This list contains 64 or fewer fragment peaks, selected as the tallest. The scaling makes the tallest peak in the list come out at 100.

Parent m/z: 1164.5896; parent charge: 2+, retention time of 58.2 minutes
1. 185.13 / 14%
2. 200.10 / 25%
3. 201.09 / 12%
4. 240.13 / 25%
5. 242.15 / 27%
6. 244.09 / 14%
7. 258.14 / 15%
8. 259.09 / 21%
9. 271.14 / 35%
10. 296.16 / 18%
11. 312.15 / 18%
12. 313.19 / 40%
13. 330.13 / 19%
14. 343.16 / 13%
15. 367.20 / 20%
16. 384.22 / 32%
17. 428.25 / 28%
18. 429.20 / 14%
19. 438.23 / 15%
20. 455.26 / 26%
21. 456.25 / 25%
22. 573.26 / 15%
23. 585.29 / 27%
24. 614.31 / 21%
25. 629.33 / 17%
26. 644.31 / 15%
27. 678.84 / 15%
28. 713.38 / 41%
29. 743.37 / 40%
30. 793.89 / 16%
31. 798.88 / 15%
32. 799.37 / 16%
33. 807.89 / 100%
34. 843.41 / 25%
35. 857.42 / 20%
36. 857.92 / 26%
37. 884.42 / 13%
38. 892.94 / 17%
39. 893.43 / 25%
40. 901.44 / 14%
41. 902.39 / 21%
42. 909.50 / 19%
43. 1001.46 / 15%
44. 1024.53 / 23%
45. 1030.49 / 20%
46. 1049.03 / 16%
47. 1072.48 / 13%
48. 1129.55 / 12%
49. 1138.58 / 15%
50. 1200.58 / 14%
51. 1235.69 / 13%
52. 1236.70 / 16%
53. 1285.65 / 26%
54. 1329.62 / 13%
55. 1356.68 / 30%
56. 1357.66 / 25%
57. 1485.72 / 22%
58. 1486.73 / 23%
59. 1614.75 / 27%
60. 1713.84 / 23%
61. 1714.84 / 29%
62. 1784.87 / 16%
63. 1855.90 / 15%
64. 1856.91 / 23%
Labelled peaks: 185.13 [LA internal], 200.10 [AQ internal], 201.09 [AE internal], 242.15 [QL internal], 244.09 [GEG internal], 258.14 [a3], 259.09 [EE internal], 271.14 [AAQ internal], 312.15 [PVD internal], 313.19 [AQL internal], 330.13 [AEE internal], 343.16 [b4], 384.22 [AAQL internal], 428.25 [a5], 429.20 [EGIE internal], 438.23 [b5-H2O], 456.25 [b5], 573.26 [PVDNF internal], 585.29 [b6], 678.84 [b13++], 713.38 [b7], 743.37 [b14++], 798.88 [b15-H2O++], 799.37 [b15-NH3++], 807.89 [b15++], 857.42 [b16++], 857.92 [b16++ M+1], 884.42 [b17-NH3++], 892.94 [b17++], 909.50 [b9], 1024.53 [b10], 1049.03 [b20++], 1138.58 [b11], 1285.65 [b12], 1356.68 [b13], 1485.72 [b14], 1486.73 [b14 M+1], 1614.75 [b15], 1713.84 [b16], 1714.84 [b16 M+1], 1784.87 [b17], 1855.90 [b18], 1856.91 [b18 M+1]
Plausible peptides: {"VGEGIEKPVDNFAEEVAAQLAAA": "99%"}
PTMs: none; Chemical formula: C102H162N26O36; Monoisotopic mass: 2327.1645 Da; Intensity explained: 73%; Backbone bonds with an ion: 15 of 22

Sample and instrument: Digestion: trypsin. The measurements were made on Q Exactive.